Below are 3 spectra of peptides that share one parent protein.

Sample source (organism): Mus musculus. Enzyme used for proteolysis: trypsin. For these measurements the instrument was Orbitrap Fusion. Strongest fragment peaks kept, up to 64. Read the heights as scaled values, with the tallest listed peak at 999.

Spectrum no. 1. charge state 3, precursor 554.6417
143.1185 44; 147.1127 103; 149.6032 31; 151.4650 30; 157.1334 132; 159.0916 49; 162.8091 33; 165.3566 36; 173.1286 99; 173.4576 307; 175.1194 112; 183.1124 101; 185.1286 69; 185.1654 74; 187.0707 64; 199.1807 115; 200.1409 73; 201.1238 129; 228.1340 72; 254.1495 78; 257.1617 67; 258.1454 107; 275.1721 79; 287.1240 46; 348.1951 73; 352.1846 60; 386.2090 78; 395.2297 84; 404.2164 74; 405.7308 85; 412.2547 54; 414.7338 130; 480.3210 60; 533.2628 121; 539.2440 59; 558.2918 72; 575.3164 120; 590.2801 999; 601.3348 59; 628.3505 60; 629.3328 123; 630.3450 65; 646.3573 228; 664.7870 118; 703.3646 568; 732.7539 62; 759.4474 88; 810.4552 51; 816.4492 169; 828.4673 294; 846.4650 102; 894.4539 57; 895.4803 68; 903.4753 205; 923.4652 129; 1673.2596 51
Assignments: 147.1127 -> y1 +K; 275.1721 -> y2 +Q; 404.2164 -> y3 +E; 533.2628 -> y4 +E; 590.2801 -> y5 +G; 703.3646 -> y6 +L; 352.1846 -> y6^2; 816.4492 -> y7 +L; 903.4753 -> y8 +S; 228.1340 -> b2 +QV; 412.2547 -> b4 +AL; 575.3164 -> b5 +Y; 646.3573 -> b6 +A; 759.4474 -> b7 +L; 846.4650 -> b8 +S; 257.1617 -> y2-H2O; 258.1454 -> y2-NH3; 386.2090 -> y3-H2O; 287.1240 -> y5-NH3^2; 395.2297 -> b4-NH3; 558.2918 -> b5-NH3; 628.3505 -> b6-H2O; 629.3328 -> b6-NH3; 828.4673 -> b8-H2O; 200.1409 -> a2; 157.1334 -> internal AL-CO; 173.1286 -> internal LS-CO; 183.1124 -> internal LS-H2O; 185.1286 -> internal AL; 187.0707 -> internal GE; 201.1238 -> internal LS; 348.1951 -> internal ALY; 630.3450 -> b6-NH3 13C
Candidate sequences: {"QVALYALSLLGEEQK": "99%"}

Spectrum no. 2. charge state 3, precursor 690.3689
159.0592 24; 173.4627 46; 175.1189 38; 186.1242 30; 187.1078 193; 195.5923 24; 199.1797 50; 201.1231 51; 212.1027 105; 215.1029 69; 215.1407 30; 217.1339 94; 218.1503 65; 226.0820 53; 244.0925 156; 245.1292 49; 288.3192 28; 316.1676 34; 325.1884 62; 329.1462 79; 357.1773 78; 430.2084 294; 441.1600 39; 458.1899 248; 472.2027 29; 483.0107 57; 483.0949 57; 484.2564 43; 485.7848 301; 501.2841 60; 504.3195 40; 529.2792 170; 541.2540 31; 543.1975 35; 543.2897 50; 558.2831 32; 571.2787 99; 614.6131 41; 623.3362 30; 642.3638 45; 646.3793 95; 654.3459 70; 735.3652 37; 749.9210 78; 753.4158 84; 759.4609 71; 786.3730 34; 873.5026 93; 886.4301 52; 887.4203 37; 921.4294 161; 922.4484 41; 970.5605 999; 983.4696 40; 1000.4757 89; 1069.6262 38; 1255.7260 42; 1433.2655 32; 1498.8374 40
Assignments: 218.1503 -> y2 +AK; 646.3793 -> y6; 759.4609 -> y7 +I; 873.5026 -> y8 +N; 970.5605 -> y9 +P; 485.7848 -> y9^2; 1069.6262 -> y10 +V; 1498.8374 -> y14; 749.9210 -> y14^2; 215.1029 -> b2 +DV; 329.1462 -> b3 +N; 458.1899 -> b4 +E; 571.2787 -> b5 +I; 886.4301 -> b8 +PFA; 1000.4757 -> b9 +N; 201.1231 -> y2-NH3; 441.1600 -> b4-NH3; 187.1078 -> a2; 212.1027 -> internal PN; 217.1339 -> internal PF-CO; 226.0820 -> internal NE-H2O; 244.0925 -> internal NE; 245.1292 -> internal PF; 316.1676 -> internal PFA; 325.1884 -> internal PNI; 357.1773 -> internal NEI; 430.2084 -> internal PFAN; 529.2792 -> internal PFANV; 654.3459 -> internal PNISEL; 887.4203 -> b8 13C
Candidate sequences: {"DVNEIPFANVPNISELVAK": "99%"}

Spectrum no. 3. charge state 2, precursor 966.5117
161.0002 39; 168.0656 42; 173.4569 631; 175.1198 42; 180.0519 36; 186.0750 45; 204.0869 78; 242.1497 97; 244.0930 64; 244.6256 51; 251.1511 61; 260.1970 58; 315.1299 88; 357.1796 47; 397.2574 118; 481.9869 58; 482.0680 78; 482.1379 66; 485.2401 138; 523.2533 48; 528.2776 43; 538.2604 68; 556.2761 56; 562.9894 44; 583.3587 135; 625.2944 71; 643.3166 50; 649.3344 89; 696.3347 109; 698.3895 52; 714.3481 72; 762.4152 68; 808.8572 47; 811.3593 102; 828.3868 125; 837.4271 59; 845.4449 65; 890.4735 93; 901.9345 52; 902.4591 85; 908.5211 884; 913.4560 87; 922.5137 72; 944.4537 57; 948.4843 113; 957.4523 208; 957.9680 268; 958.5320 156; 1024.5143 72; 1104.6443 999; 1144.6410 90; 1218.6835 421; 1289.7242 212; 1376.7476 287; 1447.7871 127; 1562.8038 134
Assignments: 260.1970 -> y2 +IK; 397.2574 -> y3 +H; 583.3587 -> y5 +SV; 698.3895 -> y6 +D; 908.5211 -> y8 +PL; 1104.6443 -> y10 +PV; 1218.6835 -> y11 +N; 1289.7242 -> y12 +A; 1376.7476 -> y13 +S; 1447.7871 -> y14 +A; 1562.8038 -> y15 +D; 242.1497 -> b3 +AGL; 485.2401 -> b5 +QD; 556.2761 -> b6 +A; 643.3166 -> b7 +S; 714.3481 -> b8 +A; 828.3868 -> b9 +N; 1024.5143 -> b11 +PV; 837.4271 -> y16-NH3^2; 538.2604 -> b6-H2O; 625.2944 -> b7-H2O; 696.3347 -> b8-H2O; 811.3593 -> b9-NH3; 528.2776 -> a6; 244.0930 -> internal QD; 251.1511 -> internal HI; 315.1299 -> internal QDA; 357.1796 -> internal LQD; 649.3344 -> internal PLDSVH
Candidate sequences: {"AGLQDASANPVPLDSVHIK": "99%"}

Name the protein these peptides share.
Protein mono-ADP-ribosyltransferase PARP4 (Parp4, E9PYK3).